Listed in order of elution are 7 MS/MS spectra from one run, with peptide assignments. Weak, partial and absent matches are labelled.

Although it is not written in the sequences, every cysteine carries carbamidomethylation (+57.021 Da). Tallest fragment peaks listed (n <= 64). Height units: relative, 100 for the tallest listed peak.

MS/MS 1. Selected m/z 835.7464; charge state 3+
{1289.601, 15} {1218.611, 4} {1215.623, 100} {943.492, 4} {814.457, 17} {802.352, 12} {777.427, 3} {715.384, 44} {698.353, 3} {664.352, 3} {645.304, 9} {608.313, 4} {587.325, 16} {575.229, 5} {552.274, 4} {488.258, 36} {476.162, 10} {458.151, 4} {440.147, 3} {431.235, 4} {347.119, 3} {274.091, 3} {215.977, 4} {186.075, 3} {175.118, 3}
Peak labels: none made
Top hit: unknown

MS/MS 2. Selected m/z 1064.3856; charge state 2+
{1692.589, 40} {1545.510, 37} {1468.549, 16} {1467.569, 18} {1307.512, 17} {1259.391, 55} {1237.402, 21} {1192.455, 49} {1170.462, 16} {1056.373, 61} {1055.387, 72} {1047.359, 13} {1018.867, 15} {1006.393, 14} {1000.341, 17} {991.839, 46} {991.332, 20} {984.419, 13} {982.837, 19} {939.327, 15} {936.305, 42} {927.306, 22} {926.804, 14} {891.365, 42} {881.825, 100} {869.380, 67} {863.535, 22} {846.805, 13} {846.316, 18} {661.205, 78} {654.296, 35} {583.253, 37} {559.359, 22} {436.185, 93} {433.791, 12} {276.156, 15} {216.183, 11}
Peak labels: none made
Top hit: no reliable match

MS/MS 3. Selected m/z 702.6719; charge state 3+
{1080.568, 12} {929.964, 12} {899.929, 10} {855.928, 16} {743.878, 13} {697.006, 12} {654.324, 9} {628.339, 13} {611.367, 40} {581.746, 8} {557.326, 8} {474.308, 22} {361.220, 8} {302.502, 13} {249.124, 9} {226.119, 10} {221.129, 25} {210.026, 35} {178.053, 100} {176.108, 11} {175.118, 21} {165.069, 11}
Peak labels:
- y1 +R, 175.118
- y3 +VS, 361.220
- y4 +L, 474.308
- y5 +H, 611.367
- y10, 1080.568
- y13++ +DYK, 743.878
- y15++ +SH, 855.928
- b2 +FT, 249.124
- a2, 221.129
- precursor-NH3+++, 697.006
Top hit: FTFSHDYKGSTSHHLVSR (prob. 90%)
Chemical formula: C94H136N28O28
Precursor mass error: -6.6 ppm
Bond coverage: 8 of 17

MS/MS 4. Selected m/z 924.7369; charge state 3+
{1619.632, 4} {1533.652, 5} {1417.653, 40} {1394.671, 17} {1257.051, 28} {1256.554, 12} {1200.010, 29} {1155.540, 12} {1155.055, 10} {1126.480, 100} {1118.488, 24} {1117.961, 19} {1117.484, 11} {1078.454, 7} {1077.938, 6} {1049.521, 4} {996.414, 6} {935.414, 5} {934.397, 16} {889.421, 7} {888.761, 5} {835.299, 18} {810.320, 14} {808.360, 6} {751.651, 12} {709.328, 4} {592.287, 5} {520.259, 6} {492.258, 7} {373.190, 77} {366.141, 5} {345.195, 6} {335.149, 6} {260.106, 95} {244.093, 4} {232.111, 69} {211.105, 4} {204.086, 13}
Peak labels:
- y2 +CR, 335.149
- y4 +KE, 592.287
- y6 +SE, 808.360
- y8 +FY, 1118.488
- y11 +GNK, 1417.653
- y11++, 709.328
- y17++, 996.414
- y19++ +PY, 1126.480
- y20++ +F, 1200.010
- y21++ +L, 1256.554
- b2 +CV, 260.106
- b3 +L, 373.190
- b4 +F, 520.259
- y19-NH3++, 1117.961
- a2, 232.111
- a3, 345.195
- y21++ iso1, 1257.051
Top hit: CVLFPYGGCQGN[+0.9840]GNKFYSEKECR picked at isotope +1 (prob. 90%)
Chemical formula: C119H175N33O38S3
Bond coverage: 9 of 22

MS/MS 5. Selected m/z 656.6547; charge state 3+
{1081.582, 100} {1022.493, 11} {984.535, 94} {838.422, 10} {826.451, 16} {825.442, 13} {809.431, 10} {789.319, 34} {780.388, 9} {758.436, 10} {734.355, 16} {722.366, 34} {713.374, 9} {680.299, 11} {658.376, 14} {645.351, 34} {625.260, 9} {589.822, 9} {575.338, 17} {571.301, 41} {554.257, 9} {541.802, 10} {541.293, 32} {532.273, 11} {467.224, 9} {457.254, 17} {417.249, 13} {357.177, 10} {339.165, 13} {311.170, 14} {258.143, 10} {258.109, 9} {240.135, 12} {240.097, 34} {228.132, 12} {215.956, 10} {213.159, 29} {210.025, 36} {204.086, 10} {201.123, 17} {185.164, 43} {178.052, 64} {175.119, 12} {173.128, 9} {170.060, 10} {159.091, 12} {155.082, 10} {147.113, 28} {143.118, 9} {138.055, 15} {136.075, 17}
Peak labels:
- y1 +K, 147.113
- y4 +GNV, 417.249
- y5 +N[+0.9840], 532.273
- y6 +L, 645.351
- y7 +L, 758.436
- y9 +PE, 984.535
- y10 +P, 1081.582
- y10++, 541.293
- y11++ +P, 589.822
- b2 +EQ, 258.109
- b3 +V, 357.177
- b7, 789.319
- b2-H2O, 240.097
- b3-H2O, 339.165
- b4-H2O, 467.224
- b5-H2O, 554.257
- internal GP, 155.082
- internal QV, 228.132
Top hit: EQVQSCGPPPELLN[+0.9840]GNVK picked at isotope +1 (prob. 90%)
Chemical formula: C83H135N23O30S
Bond coverage: 10 of 17

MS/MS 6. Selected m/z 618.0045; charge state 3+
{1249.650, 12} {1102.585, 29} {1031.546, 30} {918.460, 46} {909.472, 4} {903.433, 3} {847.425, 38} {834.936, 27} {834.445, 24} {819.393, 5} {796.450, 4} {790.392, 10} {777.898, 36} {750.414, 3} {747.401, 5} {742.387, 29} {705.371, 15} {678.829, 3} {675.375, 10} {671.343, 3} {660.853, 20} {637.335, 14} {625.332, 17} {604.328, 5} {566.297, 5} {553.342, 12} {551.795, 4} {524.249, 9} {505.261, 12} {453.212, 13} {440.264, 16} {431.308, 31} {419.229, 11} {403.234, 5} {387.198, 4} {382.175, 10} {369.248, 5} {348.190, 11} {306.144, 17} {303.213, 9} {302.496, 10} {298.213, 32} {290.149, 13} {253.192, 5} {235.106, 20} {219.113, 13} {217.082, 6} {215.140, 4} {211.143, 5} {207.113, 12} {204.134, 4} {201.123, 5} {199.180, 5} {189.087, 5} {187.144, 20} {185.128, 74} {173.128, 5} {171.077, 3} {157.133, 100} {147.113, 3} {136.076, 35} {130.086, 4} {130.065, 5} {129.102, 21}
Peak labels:
- y1 +K, 147.113
- y2 +R, 303.213
- y3 +K, 431.308
- y5 +Q[+0.9840]D, 675.375
- y7 +GN[+0.9840], 847.425
- y8 +A, 918.460
- y9 +L, 1031.546
- y10 +A, 1102.585
- y10++, 551.795
- y11 +F, 1249.650
- y11++, 625.332
- y12++ +A, 660.853
- y13++ +Y, 742.387
- y14++ +A, 777.898
- y15++ +L, 834.445
- b2 +AL, 185.128
- b3 +L, 298.213
- b4 +A, 369.248
- b7 +YAF, 750.414
- y1-H2O, 129.102
- y1-NH3, 130.086
- a2, 157.133
- internal AY-CO, 207.113
- internal AF, 219.113
- internal AY, 235.106
- internal AFA, 290.149
- internal AYA, 306.144
- internal LAY, 348.190
- internal YAF, 382.175
- internal AFAL, 403.234
- internal LAYA, 419.229
- internal AYAF, 453.212
- immonium Y, 136.076
Top hit: ALLAYAFALAGN[+0.9840]Q[+0.9840]DKRK (prob. 98%)
Chemical formula: C84H134N22O25
Precursor mass error: +1.4 ppm
Bond coverage: 13 of 16

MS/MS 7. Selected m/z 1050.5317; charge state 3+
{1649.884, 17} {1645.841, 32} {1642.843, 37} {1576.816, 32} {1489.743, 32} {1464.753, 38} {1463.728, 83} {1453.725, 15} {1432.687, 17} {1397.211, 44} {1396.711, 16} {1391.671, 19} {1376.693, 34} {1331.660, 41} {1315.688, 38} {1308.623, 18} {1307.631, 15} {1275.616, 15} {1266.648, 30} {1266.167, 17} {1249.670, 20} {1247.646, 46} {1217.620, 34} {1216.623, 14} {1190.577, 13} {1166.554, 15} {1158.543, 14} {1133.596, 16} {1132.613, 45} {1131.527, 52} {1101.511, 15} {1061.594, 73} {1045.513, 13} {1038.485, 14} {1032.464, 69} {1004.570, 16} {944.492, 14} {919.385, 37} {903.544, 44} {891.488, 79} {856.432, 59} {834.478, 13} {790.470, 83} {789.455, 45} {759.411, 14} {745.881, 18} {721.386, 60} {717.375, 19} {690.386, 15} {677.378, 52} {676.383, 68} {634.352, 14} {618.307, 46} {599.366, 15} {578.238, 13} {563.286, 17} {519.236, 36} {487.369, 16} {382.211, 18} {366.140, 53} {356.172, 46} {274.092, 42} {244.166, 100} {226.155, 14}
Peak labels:
- y2 +PK, 244.166
- y5 +LEI, 599.366
- y22++, 1216.623
- y23++ +V, 1266.167
- y24++ +V, 1315.688
- y25++ +Y, 1397.211
- b3 +FAH, 356.172
- b4 +Y, 519.236
- b5 +V, 618.307
- b6 +V, 717.375
- b23++, 1275.616
- y2-H2O, 226.155
Top hit: FAHYVVTSQVVN[+0.9840]TANEAREVAFDLEIPK picked at isotope +1 (prob. 50%) / FAHYVVTSQ[+0.9840]VVNTANEAREVAFDLEIPK picked at isotope +1 (prob. 10%)

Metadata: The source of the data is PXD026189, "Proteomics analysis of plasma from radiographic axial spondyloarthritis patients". Sample species: Homo sapiens. Plasma proteomics of biologic-naive axial spondyloarthritis patients before and during treatment with the TNF inhibitor adalimumab, sampled at baseline, day 3-5, week 2 and week 14. Patients were classified as responders or non-responders by ASAS20 at week 14 to find markers of treatment effect and response. The sample: material: depleted plasma; treatment: adalimumab; clinical group: axial spondyloarthritis, responder. Cleaved with trypsin. Instrument | Q Exactive HF.